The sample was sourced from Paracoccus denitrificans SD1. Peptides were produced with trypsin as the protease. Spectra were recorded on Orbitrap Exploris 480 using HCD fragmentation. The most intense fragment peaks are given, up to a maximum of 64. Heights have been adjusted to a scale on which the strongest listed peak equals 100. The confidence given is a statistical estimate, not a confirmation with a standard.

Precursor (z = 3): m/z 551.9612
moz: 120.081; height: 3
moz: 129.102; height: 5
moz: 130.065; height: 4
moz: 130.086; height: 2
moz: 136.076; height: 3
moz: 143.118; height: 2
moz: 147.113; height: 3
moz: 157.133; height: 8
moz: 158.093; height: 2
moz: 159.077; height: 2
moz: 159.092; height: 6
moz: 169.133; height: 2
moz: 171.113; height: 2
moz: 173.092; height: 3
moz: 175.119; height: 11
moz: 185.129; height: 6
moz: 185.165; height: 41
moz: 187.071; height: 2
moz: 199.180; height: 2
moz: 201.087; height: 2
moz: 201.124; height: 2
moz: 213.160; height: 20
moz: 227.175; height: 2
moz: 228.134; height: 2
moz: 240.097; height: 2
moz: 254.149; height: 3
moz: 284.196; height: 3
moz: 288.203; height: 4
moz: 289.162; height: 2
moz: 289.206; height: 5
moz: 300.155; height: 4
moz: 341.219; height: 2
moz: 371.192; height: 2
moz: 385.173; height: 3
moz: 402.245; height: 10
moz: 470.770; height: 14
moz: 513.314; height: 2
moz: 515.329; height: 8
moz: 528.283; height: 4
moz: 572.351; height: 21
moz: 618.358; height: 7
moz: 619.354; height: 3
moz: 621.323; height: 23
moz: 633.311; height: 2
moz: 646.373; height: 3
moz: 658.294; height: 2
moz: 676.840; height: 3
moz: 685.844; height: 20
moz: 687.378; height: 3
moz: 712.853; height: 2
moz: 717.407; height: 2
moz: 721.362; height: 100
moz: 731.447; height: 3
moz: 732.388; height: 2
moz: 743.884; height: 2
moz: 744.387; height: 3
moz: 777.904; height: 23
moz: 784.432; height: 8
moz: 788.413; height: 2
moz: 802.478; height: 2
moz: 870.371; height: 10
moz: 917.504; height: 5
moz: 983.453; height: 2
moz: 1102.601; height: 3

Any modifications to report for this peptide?
Yes. Modification entry: deamidation on N9.

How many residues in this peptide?
The peptide has 14 residues.

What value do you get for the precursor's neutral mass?
1652.862 Da, which is the difference m/z − 1.00728 multiplied by 3.

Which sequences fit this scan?
VLAEWDRPN(deam)GLNIR - 0.99

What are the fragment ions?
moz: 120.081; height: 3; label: ?
moz: 129.102; height: 5; label: ?
moz: 130.065; height: 4; label: ?
moz: 130.086; height: 2; label: ?
moz: 136.076; height: 3; label: ?
moz: 143.118; height: 2; label: internal-GL-CO
moz: 147.113; height: 3; label: ?
moz: 157.133; height: 8; label: internal-LA-CO
moz: 158.093; height: 2; label: y1-NH3
moz: 159.077; height: 2; label: ?
moz: 159.092; height: 6; label: Imm-W
moz: 169.133; height: 2; label: ?
moz: 171.113; height: 2; label: internal-GL
moz: 173.092; height: 3; label: internal-AE-CO
moz: 175.119; height: 11; label: y1
moz: 185.129; height: 6; label: internal-LA
moz: 185.165; height: 41; label: a2
moz: 187.071; height: 2; label: ?
moz: 199.180; height: 2; label: ?
moz: 201.087; height: 2; label: internal-AE
moz: 201.124; height: 2; label: ?
moz: 213.160; height: 20; label: b2
moz: 227.175; height: 2; label: ?
moz: 228.134; height: 2; label: internal-LN
moz: 240.097; height: 2; label: ?
moz: 254.149; height: 3; label: ?
moz: 284.196; height: 3; label: b3
moz: 288.203; height: 4; label: y2
moz: 289.162; height: 2; label: ?
moz: 289.206; height: 5; label: ?
moz: 300.155; height: 4; label: ?
moz: 341.219; height: 2; label: internal-LNI
moz: 371.192; height: 2; label: ?
moz: 385.173; height: 3; label: ?
moz: 402.245; height: 10; label: y3
moz: 470.770; height: 14; label: y8 2+
moz: 513.314; height: 2; label: ?
moz: 515.329; height: 8; label: y4
moz: 528.283; height: 4; label: y9 2+
moz: 572.351; height: 21; label: y5
moz: 618.358; height: 7; label: ?
moz: 619.354; height: 3; label: ?
moz: 621.323; height: 23; label: y10 2+
moz: 633.311; height: 2; label: ?
moz: 646.373; height: 3; label: ?
moz: 658.294; height: 2; label: ?
moz: 676.840; height: 3; label: y11-H2O 2+
moz: 685.844; height: 20; label: y11 2+
moz: 687.378; height: 3; label: y6
moz: 712.853; height: 2; label: y12-NH3 2+
moz: 717.407; height: 2; label: ?
moz: 721.362; height: 100; label: y12 2+
moz: 731.447; height: 3; label: ?
moz: 732.388; height: 2; label: ?
moz: 743.884; height: 2; label: ?
moz: 744.387; height: 3; label: ?
moz: 777.904; height: 23; label: y13 2+
moz: 784.432; height: 8; label: y7
moz: 788.413; height: 2; label: ?
moz: 802.478; height: 2; label: ?
moz: 870.371; height: 10; label: ?
moz: 917.504; height: 5; label: ?
moz: 983.453; height: 2; label: ?
moz: 1102.601; height: 3; label: ?

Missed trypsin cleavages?
None were missed.